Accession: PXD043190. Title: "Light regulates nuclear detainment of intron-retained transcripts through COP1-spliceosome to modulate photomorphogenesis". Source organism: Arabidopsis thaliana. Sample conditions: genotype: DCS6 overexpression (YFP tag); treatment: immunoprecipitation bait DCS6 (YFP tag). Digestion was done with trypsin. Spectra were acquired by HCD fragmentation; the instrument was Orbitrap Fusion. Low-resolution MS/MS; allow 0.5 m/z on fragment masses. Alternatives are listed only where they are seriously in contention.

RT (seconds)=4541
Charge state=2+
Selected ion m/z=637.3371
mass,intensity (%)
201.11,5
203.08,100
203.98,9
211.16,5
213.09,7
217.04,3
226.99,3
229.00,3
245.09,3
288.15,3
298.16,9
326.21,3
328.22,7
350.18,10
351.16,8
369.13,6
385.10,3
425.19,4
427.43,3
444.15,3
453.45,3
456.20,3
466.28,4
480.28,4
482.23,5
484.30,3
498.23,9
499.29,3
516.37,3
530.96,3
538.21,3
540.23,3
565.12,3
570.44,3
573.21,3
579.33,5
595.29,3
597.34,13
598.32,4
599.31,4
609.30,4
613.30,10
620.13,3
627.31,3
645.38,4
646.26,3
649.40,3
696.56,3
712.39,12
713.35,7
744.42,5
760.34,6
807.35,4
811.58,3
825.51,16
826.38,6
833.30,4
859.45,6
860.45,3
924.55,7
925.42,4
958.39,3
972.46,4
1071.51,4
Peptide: LVDPLSAEVFPS
P(correct): 99%
Modifications: none | Formula: C59H92N12O19 | Monoisotopic mass: 1272.6602 Da | Mass error: -0.4 ppm | Intensity explained: 45% | Peptide ends: one end was not made by the enzyme | Order not fixed by the main ion series: L1-V2, L5-S6, A7-E8, P11-S12
Assignments: 203.08 (y2), 213.09 (b2), 328.22 (b3), 350.18 (y3), 425.19 (b4), 597.34 (a6), 649.40 (y6), 807.35 (b8-H2O), 825.51 (b8), 826.38 (b8 M+1), 924.55 (b9), 925.42 (b9 M+1), 1071.51 (b10)